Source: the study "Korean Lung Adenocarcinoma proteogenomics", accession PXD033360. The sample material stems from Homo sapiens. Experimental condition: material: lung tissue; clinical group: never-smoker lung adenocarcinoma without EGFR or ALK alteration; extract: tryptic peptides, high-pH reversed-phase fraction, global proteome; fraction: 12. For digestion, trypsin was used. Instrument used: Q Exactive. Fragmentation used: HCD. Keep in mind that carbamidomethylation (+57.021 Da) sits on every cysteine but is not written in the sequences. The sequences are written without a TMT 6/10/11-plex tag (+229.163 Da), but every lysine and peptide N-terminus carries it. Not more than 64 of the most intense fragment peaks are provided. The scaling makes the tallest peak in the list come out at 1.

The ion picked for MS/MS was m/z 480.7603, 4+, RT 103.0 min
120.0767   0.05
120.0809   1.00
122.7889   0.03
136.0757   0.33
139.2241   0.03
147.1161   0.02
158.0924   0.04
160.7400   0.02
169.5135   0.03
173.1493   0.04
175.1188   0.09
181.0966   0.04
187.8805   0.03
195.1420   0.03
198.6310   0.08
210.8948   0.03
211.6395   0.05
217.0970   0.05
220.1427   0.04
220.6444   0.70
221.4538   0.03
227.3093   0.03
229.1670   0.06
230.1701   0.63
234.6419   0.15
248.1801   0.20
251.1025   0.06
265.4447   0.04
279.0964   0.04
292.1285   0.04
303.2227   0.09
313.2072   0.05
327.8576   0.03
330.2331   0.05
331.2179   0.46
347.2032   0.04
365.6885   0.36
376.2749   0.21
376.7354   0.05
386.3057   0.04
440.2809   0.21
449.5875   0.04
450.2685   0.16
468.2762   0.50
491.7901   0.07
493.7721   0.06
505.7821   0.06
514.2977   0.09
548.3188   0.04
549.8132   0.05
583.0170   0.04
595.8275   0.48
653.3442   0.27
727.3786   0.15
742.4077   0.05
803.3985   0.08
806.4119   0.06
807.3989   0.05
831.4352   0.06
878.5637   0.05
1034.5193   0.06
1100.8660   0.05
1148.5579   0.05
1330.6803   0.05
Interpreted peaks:
- 376.2749: y1
- 376.7354: y4++
- 450.2685: y5++
- 514.2977: y6++
- 595.8275: y7++
- 653.3442: y8++
- 331.2179: b1
- 468.2762: b2
- 234.6419: b2++
- 365.6885: b4++
- 505.7821: y6-NH3++
- 303.2227: a1
- 440.2809: a2
- 251.1025: int(DY-CO)
- 279.0964: int(DY)
- 292.1285: int(YQ)
- 120.0809: immonium F
- 136.0757: immonium Y
- 230.1701: intact tag
Matches:
  THFDYQFGYRK: 0.99
Chemical formula: C85[13C]8H132N20[15N]2O22
Mass error: +1.3 ppm
Matched intensity: 63%
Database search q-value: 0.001
Protein: La-related protein 1 (LARP1, Q6PKG0)
Species: Homo sapiens
Order taken from the database: G8-R10